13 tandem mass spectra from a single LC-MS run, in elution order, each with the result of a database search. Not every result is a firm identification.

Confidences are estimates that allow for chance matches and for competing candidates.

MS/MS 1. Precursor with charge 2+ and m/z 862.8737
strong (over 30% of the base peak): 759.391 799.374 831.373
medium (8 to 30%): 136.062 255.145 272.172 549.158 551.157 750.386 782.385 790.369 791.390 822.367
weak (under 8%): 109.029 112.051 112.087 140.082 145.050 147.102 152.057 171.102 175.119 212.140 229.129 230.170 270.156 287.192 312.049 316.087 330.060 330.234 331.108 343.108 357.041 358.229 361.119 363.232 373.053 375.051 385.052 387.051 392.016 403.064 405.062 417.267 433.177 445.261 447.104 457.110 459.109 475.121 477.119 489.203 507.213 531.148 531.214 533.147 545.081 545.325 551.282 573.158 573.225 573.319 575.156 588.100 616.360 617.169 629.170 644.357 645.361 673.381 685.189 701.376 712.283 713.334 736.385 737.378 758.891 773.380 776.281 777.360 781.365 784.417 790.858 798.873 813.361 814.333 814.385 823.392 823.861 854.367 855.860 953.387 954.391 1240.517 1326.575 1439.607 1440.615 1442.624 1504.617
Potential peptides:
1) (+229.16)-GASQAGM(+15.99)TGY(+79.97)GM(+15.99)PR (strong)
Theoretical neutral mass: 1723.7262 Da | Mass error: +3.9 ppm | Share of listed intensity explained: 12% | Bonds covered: 9 of 13
Peak annotations: 112.09 (R-NH3 immonium) | 175.12 (y1) | 230.17 (cleaved tag) | 255.15 (y2-NH3) | 272.17 (y2) | 287.19 (b1) | 330.23 (a2) | 358.23 (b2) | 417.27 (a3) | 445.26 (b3) | 545.33 (a4) | 573.32 (b4) | 616.36 (a5) | 644.36 (b5) | 673.38 (a6) | 701.38 (b6) | 712.28 (y6-CH4SO) | 776.28 (y6) | 784.42 (b7-CH4SO)

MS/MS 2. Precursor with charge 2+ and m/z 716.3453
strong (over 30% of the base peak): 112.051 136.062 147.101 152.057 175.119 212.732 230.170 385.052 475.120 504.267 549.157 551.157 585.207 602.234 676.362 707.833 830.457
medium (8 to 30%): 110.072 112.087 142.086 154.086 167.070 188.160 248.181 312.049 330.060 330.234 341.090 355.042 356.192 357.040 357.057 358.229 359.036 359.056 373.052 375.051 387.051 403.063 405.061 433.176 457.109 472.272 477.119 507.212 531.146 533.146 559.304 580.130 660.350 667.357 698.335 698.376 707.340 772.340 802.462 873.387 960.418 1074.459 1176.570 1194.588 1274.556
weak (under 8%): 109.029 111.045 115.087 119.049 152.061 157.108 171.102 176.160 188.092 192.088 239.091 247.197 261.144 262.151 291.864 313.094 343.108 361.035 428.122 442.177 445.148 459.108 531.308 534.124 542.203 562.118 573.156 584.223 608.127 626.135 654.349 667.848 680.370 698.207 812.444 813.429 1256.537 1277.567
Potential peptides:
1) (+229.16)-QNSTGIPY(+79.97)SR (very strong)
Theoretical neutral mass: 1430.6758 Da | Mass error: +0.2 ppm | Share of listed intensity explained: 29% | Bonds covered: 7 of 9
Peak annotations: 112.09 (R-NH3 immonium) | 157.11 (y1-H2O) | 175.12 (y1) | 230.17 (cleaved tag) | 262.15 (y2) | 330.23 (a1) | 358.23 (b1) | 428.12 (internal PY(+79.97)S) | 472.27 (b2) | 531.31 (a3) | 559.30 (b3) | 584.22 (y4-H2O) | 585.21 (y4-NH3) | 602.23 (y4) | 660.35 (b4) | 667.36 (prec-H3PO4(2+)) | 707.34 (prec-H2O(2+)) | 707.83 (prec-NH3(2+)) | 772.34 (y6) | 802.46 (a6) | 812.44 (b6-H2O) | 813.43 (b6-NH3) | 830.46 (b6) | 873.39 (y7) | 960.42 (y8) | 1074.46 (y9)

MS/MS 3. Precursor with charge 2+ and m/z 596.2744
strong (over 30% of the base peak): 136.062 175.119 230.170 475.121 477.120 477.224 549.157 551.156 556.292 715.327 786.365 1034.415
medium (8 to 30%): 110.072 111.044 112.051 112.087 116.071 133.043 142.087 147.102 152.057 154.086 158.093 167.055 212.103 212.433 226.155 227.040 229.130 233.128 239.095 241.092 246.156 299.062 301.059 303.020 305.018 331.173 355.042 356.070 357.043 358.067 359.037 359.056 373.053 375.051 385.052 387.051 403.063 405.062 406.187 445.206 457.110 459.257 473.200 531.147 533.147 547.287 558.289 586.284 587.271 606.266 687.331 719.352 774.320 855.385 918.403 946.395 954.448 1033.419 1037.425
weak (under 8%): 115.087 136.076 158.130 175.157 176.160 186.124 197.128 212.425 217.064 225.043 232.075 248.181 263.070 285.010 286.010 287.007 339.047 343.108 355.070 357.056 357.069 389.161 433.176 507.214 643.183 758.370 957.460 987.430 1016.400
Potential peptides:
1) (+229.16)-Y(+79.97)IEAC(+57.02)AR (very strong)
Theoretical neutral mass: 1190.5358 Da | Mass error: -1.3 ppm | Share of listed intensity explained: 30% | Bonds covered: 6 of 6
Peak annotations: 112.09 (R-NH3 immonium) | 133.04 (C(cam) immonium) | 136.08 (Y immonium) | 158.09 (y1-NH3) | 175.12 (y1) | 229.13 (y2-NH3) | 230.17 (cleaved tag) | 246.16 (y2) | 389.16 (y3-NH3) | 406.19 (y3) | 445.21 (a1) | 473.20 (b1) | 477.22 (y4) | 547.29 (prec-H3PO4(2+)) | 558.29 (a2) | 586.28 (b2) | 587.27 (prec-H2O(2+)) | 606.27 (y5) | 687.33 (a3) | 715.33 (b3) | 719.35 (y6) | 758.37 (a4) | 786.37 (b4) | 918.40 (a5) | 946.40 (b5)

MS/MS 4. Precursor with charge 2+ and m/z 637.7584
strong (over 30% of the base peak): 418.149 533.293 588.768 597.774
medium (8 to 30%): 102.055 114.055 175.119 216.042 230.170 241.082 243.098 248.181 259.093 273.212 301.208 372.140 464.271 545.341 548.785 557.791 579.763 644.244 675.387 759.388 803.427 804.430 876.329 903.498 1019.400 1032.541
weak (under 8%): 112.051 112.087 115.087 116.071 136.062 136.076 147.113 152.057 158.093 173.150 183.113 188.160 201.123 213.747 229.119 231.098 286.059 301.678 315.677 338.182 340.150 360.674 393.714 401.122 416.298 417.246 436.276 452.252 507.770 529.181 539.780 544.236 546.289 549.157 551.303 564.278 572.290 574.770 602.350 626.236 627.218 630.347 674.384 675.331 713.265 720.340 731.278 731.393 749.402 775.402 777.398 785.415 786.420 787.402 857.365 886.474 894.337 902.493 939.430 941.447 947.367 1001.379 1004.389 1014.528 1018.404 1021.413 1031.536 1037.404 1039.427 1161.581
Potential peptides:
1) (+229.16)-AYS(+79.97)PEY(+79.97)R (very strong)
Theoretical neutral mass: 1273.4984 Da | Mass error: +3.0 ppm | Share of listed intensity explained: 42% | Bonds covered: 5 of 6
Peak annotations: 102.06 (E immonium) | 112.09 (R-NH3 immonium) | 136.08 (Y immonium) | 158.09 (y1-NH3) | 175.12 (y1) | 216.04 (Y(ph) immonium) | 230.17 (cleaved tag) | 273.21 (a1) | 301.21 (b1) | 401.12 (y2-NH3) | 418.15 (y2) | 436.28 (a2) | 464.27 (b2) | 529.18 (y3-H2O) | 533.29 (b3-H3PO4) | 588.77 (prec-H3PO4(2+)) | 626.24 (y4-H2O) | 627.22 (y4-NH3) | 630.35 (b4-H3PO4) | 644.24 (y4) | 713.27 (y5-H3PO4) | 759.39 (b5-H3PO4) | 857.37 (b5) | 876.33 (y6-H3PO4)

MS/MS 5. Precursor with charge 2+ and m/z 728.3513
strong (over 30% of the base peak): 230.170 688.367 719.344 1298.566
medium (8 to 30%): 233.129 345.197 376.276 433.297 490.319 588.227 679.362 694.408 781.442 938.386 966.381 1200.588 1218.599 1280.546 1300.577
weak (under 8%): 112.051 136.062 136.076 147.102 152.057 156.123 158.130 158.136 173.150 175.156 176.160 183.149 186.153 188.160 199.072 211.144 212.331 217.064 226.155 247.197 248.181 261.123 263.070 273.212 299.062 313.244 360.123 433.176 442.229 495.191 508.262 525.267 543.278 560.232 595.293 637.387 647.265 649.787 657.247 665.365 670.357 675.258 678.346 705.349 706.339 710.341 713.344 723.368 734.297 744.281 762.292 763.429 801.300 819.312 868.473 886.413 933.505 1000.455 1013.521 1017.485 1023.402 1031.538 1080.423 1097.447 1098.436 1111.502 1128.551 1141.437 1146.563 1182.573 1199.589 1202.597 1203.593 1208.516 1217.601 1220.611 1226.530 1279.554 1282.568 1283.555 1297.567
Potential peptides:
1) (+229.16)-DY(+79.97)SSGFGGK(+229.16) (very strong)
Theoretical neutral mass: 1454.6849 Da | Mass error: +2.2 ppm | Share of listed intensity explained: 43% | Bonds covered: 8 of 8
Peak annotations: 136.08 (Y immonium) | 230.17 (cleaved tag) | 345.20 (b1) | 376.28 (y1) | 433.30 (y2) | 490.32 (y3) | 560.23 (a2) | 588.23 (b2) | 637.39 (y4) | 647.27 (a3) | 657.25 (b3-H2O) | 675.26 (b3) | 679.36 (prec-H3PO4(2+)) | 694.41 (y5) | 719.34 (prec-H2O(2+)) | 734.30 (a4) | 744.28 (b4-H2O) | 762.29 (b4) | 763.43 (y6-H2O) | 781.44 (y6) | 801.30 (b5-H2O) | 819.31 (b5) | 868.47 (y7) | 938.39 (a6) | 966.38 (b6) | 1023.40 (b7) | 1080.42 (b8) | 1111.50 (y8)

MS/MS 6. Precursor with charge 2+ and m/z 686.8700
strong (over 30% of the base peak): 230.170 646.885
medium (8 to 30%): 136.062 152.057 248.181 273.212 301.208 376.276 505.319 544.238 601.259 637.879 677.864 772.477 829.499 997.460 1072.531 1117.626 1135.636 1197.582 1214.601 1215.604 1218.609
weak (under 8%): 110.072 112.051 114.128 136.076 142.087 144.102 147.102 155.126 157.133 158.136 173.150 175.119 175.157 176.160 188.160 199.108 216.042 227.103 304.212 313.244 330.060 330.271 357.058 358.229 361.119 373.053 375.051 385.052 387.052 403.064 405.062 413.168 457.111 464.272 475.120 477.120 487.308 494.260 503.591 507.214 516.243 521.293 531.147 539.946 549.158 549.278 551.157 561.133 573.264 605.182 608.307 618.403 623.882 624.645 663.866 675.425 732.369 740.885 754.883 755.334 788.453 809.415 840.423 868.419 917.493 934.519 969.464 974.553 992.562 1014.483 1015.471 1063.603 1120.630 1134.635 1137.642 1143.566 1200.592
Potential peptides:
1) (+229.16)-AY(+79.97)GPGLEK(+229.16) (very strong)
Theoretical neutral mass: 1371.7205 Da | Mass error: +3.6 ppm | Share of listed intensity explained: 39% | Bonds covered: 7 of 7
Peak annotations: 136.08 (Y immonium) | 216.04 (Y(ph) immonium) | 230.17 (cleaved tag) | 273.21 (a1) | 301.21 (b1) | 376.28 (y1) | 487.31 (y2-H2O) | 505.32 (y2) | 516.24 (a2) | 544.24 (b2) | 573.26 (a3) | 601.26 (b3) | 618.40 (y3) | 637.88 (prec-H3PO4(2+)) | 675.43 (y4) | 677.86 (prec-H2O(2+)) | 755.33 (b5) | 772.48 (y5) | 829.50 (y6) | 840.42 (a6) | 868.42 (b6) | 969.46 (a7) | 997.46 (b7) | 1072.53 (y7)

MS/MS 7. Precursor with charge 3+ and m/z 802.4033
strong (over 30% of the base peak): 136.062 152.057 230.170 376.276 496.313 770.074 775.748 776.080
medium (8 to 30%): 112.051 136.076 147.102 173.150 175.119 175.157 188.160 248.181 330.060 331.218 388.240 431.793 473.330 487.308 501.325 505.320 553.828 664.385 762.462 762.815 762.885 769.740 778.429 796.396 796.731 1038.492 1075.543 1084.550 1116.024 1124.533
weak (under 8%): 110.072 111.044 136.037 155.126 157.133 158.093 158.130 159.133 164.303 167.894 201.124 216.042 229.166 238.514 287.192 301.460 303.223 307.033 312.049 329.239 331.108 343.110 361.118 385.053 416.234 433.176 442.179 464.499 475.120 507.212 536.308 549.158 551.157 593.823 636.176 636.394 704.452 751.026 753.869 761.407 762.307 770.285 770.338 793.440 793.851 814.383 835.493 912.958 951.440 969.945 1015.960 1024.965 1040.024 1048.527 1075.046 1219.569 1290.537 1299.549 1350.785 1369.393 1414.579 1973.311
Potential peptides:
1) (+229.16)-TGLYNYY(+79.97)DDEK(+229.16)EK(+229.16) (moderate)
2) (+229.16)-TGLYNY(+79.97)YDDEK(+229.16)EK(+229.16) (very weak)
These differ only in where the modification sits.
Peak annotations for the leading candidate: 136.08 (Y immonium) | 216.04 (Y(ph) immonium) | 230.17 (cleaved tag) | 303.22 (a1) | 331.22 (b1) | 376.28 (y1) | 388.24 (b2) | 431.79 (y3(2+)) | 473.33 (a3) | 487.31 (y2-H2O) | 496.31 (y4(2+)) | 501.33 (b3) | 505.32 (y2) | 553.83 (y5(2+)) | 636.39 (a4) | 664.39 (b4) | 761.41 (b5-NH3) | 769.74 (prec-H3PO4(3+)) | 770.07 (prec-H3PO4(3+) isotope) | 778.43 (b5) | 796.40 (prec-H2O(3+)) | 796.73 (prec-NH3(3+)) | 814.38 (y8(2+)) | 1299.55 (b8) | 1414.58 (b9)

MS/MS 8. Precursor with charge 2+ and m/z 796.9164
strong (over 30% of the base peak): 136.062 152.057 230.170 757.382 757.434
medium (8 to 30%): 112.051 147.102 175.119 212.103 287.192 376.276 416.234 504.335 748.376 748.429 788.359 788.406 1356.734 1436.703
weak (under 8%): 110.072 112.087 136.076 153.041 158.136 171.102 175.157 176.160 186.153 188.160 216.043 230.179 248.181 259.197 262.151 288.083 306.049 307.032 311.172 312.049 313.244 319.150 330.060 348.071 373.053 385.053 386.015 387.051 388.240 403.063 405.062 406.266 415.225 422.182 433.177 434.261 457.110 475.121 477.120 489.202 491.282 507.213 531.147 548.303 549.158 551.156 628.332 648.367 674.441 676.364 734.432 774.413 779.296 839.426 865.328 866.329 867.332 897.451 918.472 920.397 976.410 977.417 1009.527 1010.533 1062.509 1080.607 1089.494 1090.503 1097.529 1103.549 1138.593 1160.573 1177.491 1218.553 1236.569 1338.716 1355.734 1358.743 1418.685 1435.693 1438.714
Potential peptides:
1) (+229.16)-GFGGQY(+79.97)GIQK(+229.16) (strong)
Theoretical neutral mass: 1591.8165 Da | Mass error: +1.1 ppm | Share of listed intensity explained: 19% | Bonds covered: 9 of 9
Peak annotations: 136.08 (Y immonium) | 216.04 (Y(ph) immonium) | 230.17 (cleaved tag) | 259.20 (a1) | 287.19 (b1) | 376.28 (y1) | 406.27 (a2) | 434.26 (b2) | 491.28 (b3) | 504.34 (y2) | 548.30 (b4) | 648.37 (a5) | 674.44 (y4) | 676.36 (b5) | 788.41 (prec-NH3(2+)) | 976.41 (b7) | 1089.49 (b8)

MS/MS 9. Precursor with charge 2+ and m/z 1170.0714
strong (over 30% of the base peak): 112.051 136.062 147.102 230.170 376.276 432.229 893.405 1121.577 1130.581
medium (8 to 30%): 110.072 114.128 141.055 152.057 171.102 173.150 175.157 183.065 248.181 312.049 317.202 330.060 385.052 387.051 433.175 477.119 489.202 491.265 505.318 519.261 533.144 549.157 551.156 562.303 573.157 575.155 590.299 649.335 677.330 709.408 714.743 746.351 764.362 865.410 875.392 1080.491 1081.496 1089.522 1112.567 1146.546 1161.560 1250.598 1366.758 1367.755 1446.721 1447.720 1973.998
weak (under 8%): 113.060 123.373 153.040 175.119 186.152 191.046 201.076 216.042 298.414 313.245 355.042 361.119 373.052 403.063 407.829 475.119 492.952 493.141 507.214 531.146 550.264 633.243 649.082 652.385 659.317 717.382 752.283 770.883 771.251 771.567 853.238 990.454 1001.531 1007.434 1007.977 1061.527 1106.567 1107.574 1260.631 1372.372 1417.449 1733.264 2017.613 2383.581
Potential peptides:
1) (+229.16)-SDSASSEPVGIY(+79.97)QGFEK(+229.16) (very strong)
Theoretical neutral mass: 2338.1136 Da | Mass error: +6.3 ppm | Share of listed intensity explained: 46% | Bonds covered: 15 of 16
Peak annotations: 216.04 (Y(ph) immonium) | 230.17 (cleaved tag) | 317.20 (b1) | 376.28 (y1) | 432.23 (b2) | 491.27 (a3) | 505.32 (y2) | 519.26 (b3) | 562.30 (a4) | 590.30 (b4) | 649.34 (a5) | 652.39 (y3) | 659.32 (b5-H2O) | 677.33 (b5) | 709.41 (y4) | 746.35 (b6-H2O) | 764.36 (b6) | 865.41 (a7) | 875.39 (b7-H2O) | 893.41 (b7) | 990.45 (b8) | 1061.53 (a9) | 1080.49 (y6) | 1089.52 (b9) | 1146.55 (b10) | 1161.56 (prec-NH3(2+)) | 1250.60 (y8) | 1446.72 (y10) | 1447.72 (y10 isotope)

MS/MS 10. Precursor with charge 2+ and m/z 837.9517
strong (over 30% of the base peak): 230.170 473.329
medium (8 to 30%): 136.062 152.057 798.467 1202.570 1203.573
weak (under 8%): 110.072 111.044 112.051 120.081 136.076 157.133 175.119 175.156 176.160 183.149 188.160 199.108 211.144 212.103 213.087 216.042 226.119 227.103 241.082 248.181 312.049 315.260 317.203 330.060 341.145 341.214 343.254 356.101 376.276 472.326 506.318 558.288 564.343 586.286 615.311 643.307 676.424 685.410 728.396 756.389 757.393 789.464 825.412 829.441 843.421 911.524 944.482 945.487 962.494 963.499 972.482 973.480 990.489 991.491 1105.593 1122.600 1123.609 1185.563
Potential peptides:
1) (+229.16)-IY(+79.97)GISFPDPK(+229.16) (very strong)
Theoretical neutral mass: 1673.8836 Da | Mass error: +3.2 ppm | Share of listed intensity explained: 59% | Bonds covered: 8 of 9
Peak annotations: 120.08 (F immonium) | 136.08 (Y immonium) | 213.09 (internal PD) | 216.04 (Y(ph) immonium) | 230.17 (cleaved tag) | 315.26 (a1) | 343.25 (b1) | 376.28 (y1) | 473.33 (y2) | 558.29 (a2) | 586.29 (b2) | 615.31 (a3) | 643.31 (b3) | 685.41 (y4) | 728.40 (a4) | 756.39 (b4) | 825.41 (b5-H2O) | 829.44 (prec-NH3(2+)) | 843.42 (b5) | 962.49 (a6) | 972.48 (b6-H2O) | 990.49 (b6) | 1202.57 (b8)

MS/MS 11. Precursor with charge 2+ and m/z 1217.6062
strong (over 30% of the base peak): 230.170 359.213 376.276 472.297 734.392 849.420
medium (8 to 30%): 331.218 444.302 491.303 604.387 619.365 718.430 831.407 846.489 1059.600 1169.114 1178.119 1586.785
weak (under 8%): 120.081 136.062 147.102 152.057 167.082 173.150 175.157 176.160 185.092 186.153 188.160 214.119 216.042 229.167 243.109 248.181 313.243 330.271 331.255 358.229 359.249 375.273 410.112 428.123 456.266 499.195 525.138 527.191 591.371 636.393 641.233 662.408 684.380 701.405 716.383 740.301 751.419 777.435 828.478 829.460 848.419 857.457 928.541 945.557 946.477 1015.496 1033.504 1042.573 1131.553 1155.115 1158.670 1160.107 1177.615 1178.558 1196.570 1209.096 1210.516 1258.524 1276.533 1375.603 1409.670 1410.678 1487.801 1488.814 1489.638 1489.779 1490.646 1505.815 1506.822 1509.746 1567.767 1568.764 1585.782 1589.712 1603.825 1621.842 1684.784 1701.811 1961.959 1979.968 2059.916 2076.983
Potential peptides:
1) (+229.16)-ELFDDPSY(+79.97)VNVQNLDK(+229.16) (very strong)
Theoretical neutral mass: 2433.1871 Da | Mass error: +4.4 ppm | Share of listed intensity explained: 80% | Bonds covered: 15 of 15
Peak annotations: 120.08 (F immonium) | 167.08 (internal PS-H2O) | 185.09 (internal PS) | 214.12 (internal VN) | 216.04 (Y(ph) immonium) | 230.17 (cleaved tag) | 243.11 (internal QN) | 331.22 (a1) | 359.21 (b1) | 359.25 (y1-NH3) | 376.28 (y1) | 410.11 (internal PSY(+79.97)-H2O) | 428.12 (internal PSY(+79.97)) | 444.30 (a2) | 472.30 (b2) | 491.30 (y2) | 527.19 (internal PSY(+79.97)V) | 591.37 (a3) | 604.39 (y3) | 619.37 (b3) | 641.23 (internal PSY(+79.97)VN) | 701.41 (y4-NH3) | 716.38 (b4-H2O) | 718.43 (y4) | 734.39 (b4) | 740.30 (internal PSY(+79.97)VNV) | 828.48 (y5-H2O) | 829.46 (y5-NH3) | 831.41 (b5-H2O) | 846.49 (y5) | 849.42 (b5) | 945.56 (y6) | 946.48 (b6) | 1015.50 (b7-H2O) | 1033.50 (b7) | 1042.57 (y7-NH3) | 1059.60 (y7) | 1158.67 (y8) | 1209.10 (prec-NH3(2+)) | 1258.52 (b8-H2O) | 1276.53 (b8) | 1375.60 (b9) | 1489.64 (b10) | 1490.65 (b10 isotope) | 1567.77 (y11-H2O) | 1568.76 (y11-NH3) | 1585.78 (y11) | 1586.79 (y11 isotope)

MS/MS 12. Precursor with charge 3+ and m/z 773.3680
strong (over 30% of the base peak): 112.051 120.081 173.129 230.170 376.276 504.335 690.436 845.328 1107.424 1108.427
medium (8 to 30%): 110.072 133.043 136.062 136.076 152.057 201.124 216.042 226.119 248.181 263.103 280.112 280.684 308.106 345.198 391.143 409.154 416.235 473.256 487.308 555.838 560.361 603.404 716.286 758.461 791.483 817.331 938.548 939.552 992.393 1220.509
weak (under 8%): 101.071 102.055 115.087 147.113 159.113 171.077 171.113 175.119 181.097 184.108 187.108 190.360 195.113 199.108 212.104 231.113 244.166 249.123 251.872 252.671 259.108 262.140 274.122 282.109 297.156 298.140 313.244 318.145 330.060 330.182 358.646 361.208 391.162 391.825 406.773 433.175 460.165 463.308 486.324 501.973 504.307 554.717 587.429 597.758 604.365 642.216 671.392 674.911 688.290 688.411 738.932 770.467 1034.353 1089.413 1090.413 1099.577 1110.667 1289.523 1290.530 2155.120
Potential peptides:
1) (+229.16)-DAGY(+79.97)EFDIC(+57.02)FTSVQK(+229.16) (very strong)
Theoretical neutral mass: 2317.0743 Da | Mass error: +3.4 ppm | Share of listed intensity explained: 66% | Bonds covered: 14 of 14
Peak annotations: 101.07 (Q immonium) | 102.06 (E immonium) | 120.08 (F immonium) | 133.04 (C(cam) immonium) | 136.08 (Y immonium) | 159.11 (internal SV-CO) | 187.11 (internal SV) | 216.04 (Y(ph) immonium) | 230.17 (cleaved tag) | 231.11 (internal FT-H2O) | 249.12 (internal FT) | 252.67 (y2(2+)) | 263.10 (internal FD) | 274.12 (internal IC(+57.02)) | 280.11 (internal C(+57.02)F-CO) | 308.11 (internal C(+57.02)F) | 345.20 (b1) | 376.28 (y1) | 391.14 (internal C(+57.02)FT-H2O) | 409.15 (internal C(+57.02)FT) | 416.24 (b2) | 473.26 (b3) | 486.32 (y2-H2O) | 487.31 (y2-NH3) | 504.34 (y2) | 603.40 (y3) | 688.29 (a4) | 690.44 (y4) | 716.29 (b4) | 791.48 (y5) | 817.33 (a5) | 845.33 (b5) | 938.55 (y6) | 992.39 (b6) | 1089.41 (b7-H2O) | 1090.41 (b7-H2O isotope) | 1107.42 (b7) | 1108.43 (b7 isotope) | 1220.51 (b8)

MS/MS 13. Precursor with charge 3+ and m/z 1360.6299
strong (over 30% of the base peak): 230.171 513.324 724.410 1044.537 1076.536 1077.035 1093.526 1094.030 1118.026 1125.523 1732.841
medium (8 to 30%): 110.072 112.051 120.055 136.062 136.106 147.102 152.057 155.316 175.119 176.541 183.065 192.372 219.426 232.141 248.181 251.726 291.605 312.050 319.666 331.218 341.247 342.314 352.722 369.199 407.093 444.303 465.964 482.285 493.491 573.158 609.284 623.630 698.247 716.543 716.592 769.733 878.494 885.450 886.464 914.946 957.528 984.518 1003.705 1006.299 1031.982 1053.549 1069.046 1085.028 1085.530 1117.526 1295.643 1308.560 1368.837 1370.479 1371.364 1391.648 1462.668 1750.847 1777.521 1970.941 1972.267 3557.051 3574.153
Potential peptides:
1) (+229.16)-TLS(+79.97)EENVYEDILDPPM(+15.99)K(+229.16)ENPY(+79.97)EDIELHGR (strong)
Theoretical neutral mass: 4078.8566 Da | Mass error: +2.8 ppm | Share of listed intensity explained: 30% | Bonds covered: 9 of 28
Peak annotations: 110.07 (H immonium) | 175.12 (y1) | 230.17 (cleaved tag) | 232.14 (y2) | 331.22 (b1) | 369.20 (y3) | 444.30 (b2) | 482.29 (y4) | 513.32 (b3-H3PO4) | 698.25 (internal PY(+79.97)EDI) | 724.41 (y6) | 885.45 (b6-H3PO4) | 984.52 (b7-H3PO4) | 1093.53 (y16-CH4SO(2+)) | 1125.52 (y16(2+)) | 1308.56 (y10) | 1391.65 (b10-H3PO4) | 1732.84 (b13-H3PO4)

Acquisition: Biological source: Homo sapiens. Urea lysis, DTT/iodoacetamide, trypsin digestion, C18 desalting, TMT6/TMT10 (or TMT5) labelling; phosphotyrosine immunoprecipitation plus Fe-NTA spin column enrichment (supernatant kept); nanoLC on Agilent 1200 with Q Exactive/HF data-dependent acquisition. Sample details: strain: patient-derived xenograft line GBM22; material: glioblastoma xenograft tumour tissue; health: glioblastoma; method: TMT6plex labelling. For digestion, trypsin was used. Fragmentation = HCD.